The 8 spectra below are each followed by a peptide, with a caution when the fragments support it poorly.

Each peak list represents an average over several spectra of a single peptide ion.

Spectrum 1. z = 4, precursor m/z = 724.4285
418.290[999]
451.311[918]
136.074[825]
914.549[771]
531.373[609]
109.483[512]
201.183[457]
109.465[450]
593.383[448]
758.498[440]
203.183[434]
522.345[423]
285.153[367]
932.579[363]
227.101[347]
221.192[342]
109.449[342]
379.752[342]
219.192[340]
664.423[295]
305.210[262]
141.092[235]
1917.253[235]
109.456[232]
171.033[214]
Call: (+304.21)-IINISSVVGLIGNIGQANYAAAK(+304.21)
Confidence in the match: 90%
Modified residues: an iTRAQ 8-plex tag on the N-terminus and an iTRAQ 8-plex tag on K23; Formula: C116[13C]14H220N34[15N]2O37; Bond coverage: 7 of 22; Protein match: 3-oxoacyl-[acyl-carrier-protein] reductase, chloroplastic (At1g24360, P33207); Location: 208-230; Stretches of unproven order: N3-I4, S5-Y19
Annotated peaks:
418.290 → b1+
451.311 → y1+
136.074 → immonium Y
914.549 → b6-H2O+
531.373 → b2+
593.383 → y3+
758.498 → b4+
522.345 → y2+
285.153 → IGN internal
664.423 → y4+
305.210 → cleaved tag

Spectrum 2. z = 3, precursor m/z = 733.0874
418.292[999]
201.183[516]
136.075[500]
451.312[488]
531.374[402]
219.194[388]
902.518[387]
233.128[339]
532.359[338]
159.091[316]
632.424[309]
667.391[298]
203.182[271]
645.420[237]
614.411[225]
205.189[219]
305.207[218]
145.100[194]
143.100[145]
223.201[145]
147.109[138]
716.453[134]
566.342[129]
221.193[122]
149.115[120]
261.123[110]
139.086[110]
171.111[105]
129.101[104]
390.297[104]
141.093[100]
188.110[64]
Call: (+304.21)-IGGIAADLPYGWIDK(+304.21)
Confidence in the match: 99%
Modified residues: an iTRAQ 8-plex tag on the N-terminus and an iTRAQ 8-plex tag on K15; Formula: C89[13C]14H161N23[15N]2O27; Bond coverage: 6 of 14; Protein match: NAD(P)H-quinone oxidoreductase subunit H, chloroplastic (ndhH, P56753); Location: 160-174; Stretches of unproven order: G2-I4, A6-D7, L8-I13
Annotated peaks:
418.292 → b1+
136.075 → immonium Y
451.312 → y1+
902.518 → b7+
233.128 → PY-CO internal
159.091 → immonium W
645.420 → b4+
305.207 → cleaved tag
716.453 → b5+
566.342 → y2+
261.123 → PY internal
171.111 → GI internal
390.297 → a1+

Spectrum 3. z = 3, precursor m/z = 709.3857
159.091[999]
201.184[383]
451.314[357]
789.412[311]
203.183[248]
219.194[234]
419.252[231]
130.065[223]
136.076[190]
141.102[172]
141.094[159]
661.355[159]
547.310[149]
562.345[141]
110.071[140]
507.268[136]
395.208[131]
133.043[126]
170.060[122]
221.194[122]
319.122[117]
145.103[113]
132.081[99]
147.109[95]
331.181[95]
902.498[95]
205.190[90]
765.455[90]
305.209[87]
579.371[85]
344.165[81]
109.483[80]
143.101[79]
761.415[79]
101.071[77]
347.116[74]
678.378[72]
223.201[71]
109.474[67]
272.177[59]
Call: (+304.21)-NQNQIC(+57.02)WIWQK(+304.21)
Confidence in the match: 70%
Runners-up: (+304.21)-NQNQIC(+57.02)WLWQK(+304.21) (30%)
Mass alone cannot separate the I and L versions.
Annotated peaks for the leading candidate:
159.091 → immonium W
451.314 → y1+
789.412 → b4+
419.252 → b1+
661.355 → b3+
547.310 → b2+
562.345 → y2-NH3+
133.043 → immonium C(cam)
319.122 → C(+57.02)W-CO internal
902.498 → b5+
765.455 → y3+
305.209 → cleaved tag
579.371 → y2+
761.415 → a4+
101.071 → immonium Q
347.116 → C(+57.02)W internal

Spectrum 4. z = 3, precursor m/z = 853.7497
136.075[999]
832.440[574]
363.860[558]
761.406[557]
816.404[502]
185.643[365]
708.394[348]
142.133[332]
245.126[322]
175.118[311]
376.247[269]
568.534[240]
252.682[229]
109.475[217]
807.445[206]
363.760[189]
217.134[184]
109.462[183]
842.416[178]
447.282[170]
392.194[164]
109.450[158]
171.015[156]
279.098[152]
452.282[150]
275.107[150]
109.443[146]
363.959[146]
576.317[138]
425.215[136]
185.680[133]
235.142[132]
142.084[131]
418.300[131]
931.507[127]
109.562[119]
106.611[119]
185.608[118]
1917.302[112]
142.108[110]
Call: (+304.21)-AAEGGAAVEEYDYLPFFYSR
Confidence in the match: 90%
Modified residues: an iTRAQ 8-plex tag on the N-terminus; Formula: C112[13C]7H167N26[15N]O36; Bond coverage: 9 of 19; Protein match: Monodehydroascorbate reductase 1, peroxisomal (MDAR1, Q9LFA3); Location: 331-350; Stretches of unproven order: G4-A6, E9-L14, P15-F17, Y18-S19
Annotated peaks:
136.075 → immonium Y
832.440 → b7+
761.406 → b6+
816.404 → y6+
245.126 → y2-NH3+
175.118 → y1+
376.247 → b1+
447.282 → b2+
392.194 → PFF internal
279.098 → YD internal
576.317 → b3+
425.215 → y3+
931.507 → b8+

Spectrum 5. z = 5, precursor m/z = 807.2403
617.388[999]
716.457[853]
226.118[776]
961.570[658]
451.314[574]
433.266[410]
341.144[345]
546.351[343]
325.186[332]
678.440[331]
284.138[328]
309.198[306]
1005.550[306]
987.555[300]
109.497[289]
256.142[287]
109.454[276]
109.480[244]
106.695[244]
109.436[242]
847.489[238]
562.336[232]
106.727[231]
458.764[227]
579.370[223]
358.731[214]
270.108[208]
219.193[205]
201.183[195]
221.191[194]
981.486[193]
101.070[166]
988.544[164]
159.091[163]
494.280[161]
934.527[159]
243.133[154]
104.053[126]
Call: (+304.21)-QLAVMSAFLGPDQAATEQLLATDPQVAPWVQK(+304.21)
Confidence in the match: 90%
Modified residues: an iTRAQ 8-plex tag on the N-terminus and an iTRAQ 8-plex tag on K32; Formula: C168[13C]14H291N45[15N]2O53S; Bond coverage: 10 of 31; Protein match: Thylakoid lumenal 29 kDa protein, chloroplastic (TL29, P82281); Location: 268-299; Stretches of unproven order: A7-A27, P28-W29
Annotated peaks:
617.388 → b3+
716.457 → b4+
226.118 → PQ internal
961.570 → y5+
451.314 → y1+
433.266 → b1+
341.144 → PDQ internal
546.351 → b2+
325.186 → PQV internal
678.440 → y3+
284.138 → PW internal
987.555 → b7-H2O+
256.142 → PW-CO internal
847.489 → b5+
579.370 → y2+
270.108 → GPD internal
101.070 → immonium Q
988.544 → b7-NH3+
159.091 → immonium W
934.527 → b6+
104.053 → immonium M

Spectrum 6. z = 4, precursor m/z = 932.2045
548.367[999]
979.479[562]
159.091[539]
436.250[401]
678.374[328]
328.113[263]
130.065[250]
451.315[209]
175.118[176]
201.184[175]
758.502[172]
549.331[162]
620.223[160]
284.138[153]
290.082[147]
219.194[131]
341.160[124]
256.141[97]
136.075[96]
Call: (+304.21)-MIEWDPWGVPDDYEC(+57.02)EVIENDAPIPK(+304.21)
Confidence in the match: 90%
Modified residues: an iTRAQ 8-plex tag on the N-terminus, carbamidomethylation on C15 and an iTRAQ 8-plex tag on K26; Formula: C154[13C]14H249N37[15N]2O52S2; Bond coverage: 7 of 25; Protein match: Probable NADH dehydrogenase [ubiquinone] 1 alpha subcomplex subunit 5, mitochondrial (At5g52840, Q9FLX7); Location: 103-128; Stretches of unproven order: W4-D5, P6-A22, P23-I24
Annotated peaks:
548.367 → y2+
979.479 → b5+
159.091 → immonium W
436.250 → b1+
678.374 → b3+
328.113 → PDD internal
451.315 → y1+
758.502 → y4+
549.331 → b2+
620.223 → PDDYE internal
284.138 → PW internal
290.082 → EC(+57.02) internal
341.160 → PWG internal
256.141 → PW-CO internal
136.075 → immonium Y

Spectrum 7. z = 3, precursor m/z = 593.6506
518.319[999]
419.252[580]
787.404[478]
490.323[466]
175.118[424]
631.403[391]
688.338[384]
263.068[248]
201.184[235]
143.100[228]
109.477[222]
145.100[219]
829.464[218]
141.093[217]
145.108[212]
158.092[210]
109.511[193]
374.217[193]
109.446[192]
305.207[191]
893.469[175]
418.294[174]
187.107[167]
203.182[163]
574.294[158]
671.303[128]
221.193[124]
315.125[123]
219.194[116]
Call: (+304.21)-GGVIM(+15.99)DVVNAEQAR
Confidence in the match: 99%
Modified residues: an iTRAQ 8-plex tag on the N-terminus and oxidation on M5; Formula: C67[13C]7H127N22[15N]O25S; Bond coverage: 9 of 13; Stretches of unproven order: G1-G2, M5-D6, A10-E11, Q12-A13
Annotated peaks:
518.319 → b3+
419.252 → b2+
787.404 → y7+
490.323 → a3+
175.118 → y1+
631.403 → b4+
688.338 → y6+
263.068 → M(+15.99)D internal
829.464 → b6-CH4SO+
158.092 → y1-NH3+
374.217 → y3+
305.207 → cleaved tag
893.469 → b6+
574.294 → y5+
671.303 → y6-NH3+
315.125 → NAE internal

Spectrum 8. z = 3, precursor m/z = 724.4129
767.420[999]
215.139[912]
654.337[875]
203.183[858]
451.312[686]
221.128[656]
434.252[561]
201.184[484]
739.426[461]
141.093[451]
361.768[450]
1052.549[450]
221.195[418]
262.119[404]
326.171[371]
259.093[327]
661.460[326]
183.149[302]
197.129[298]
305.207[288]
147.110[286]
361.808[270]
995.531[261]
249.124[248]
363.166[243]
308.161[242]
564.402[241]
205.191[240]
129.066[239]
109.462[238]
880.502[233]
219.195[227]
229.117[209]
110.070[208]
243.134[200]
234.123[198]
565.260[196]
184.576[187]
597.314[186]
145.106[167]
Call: (+304.21)-EYGLIDGVIMN(+0.98)PLK(+304.21)
Confidence in the match: 99%
Modified residues: an iTRAQ 8-plex tag on the N-terminus, deamidation on N11 and an iTRAQ 8-plex tag on K14; Formula: C85[13C]14H163N21[15N]2O28S; Bond coverage: 9 of 13; Protein match: ATP-dependent Clp protease proteolytic subunit 5, chloroplastic (CLPP5, Q9S834); Location: 277-290; Stretches of unproven order: V8-P12
Annotated peaks:
767.420 → b4+
654.337 → b3+
451.312 → y1+
434.252 → b1+
739.426 → a4+
1052.549 → b7+
326.171 → N(+0.98)PL internal
305.207 → cleaved tag
995.531 → b6+
564.402 → y2+
880.502 → b5+
597.314 → b2+

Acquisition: The material is from Arabidopsis thaliana. Fragmentation technique: HCD.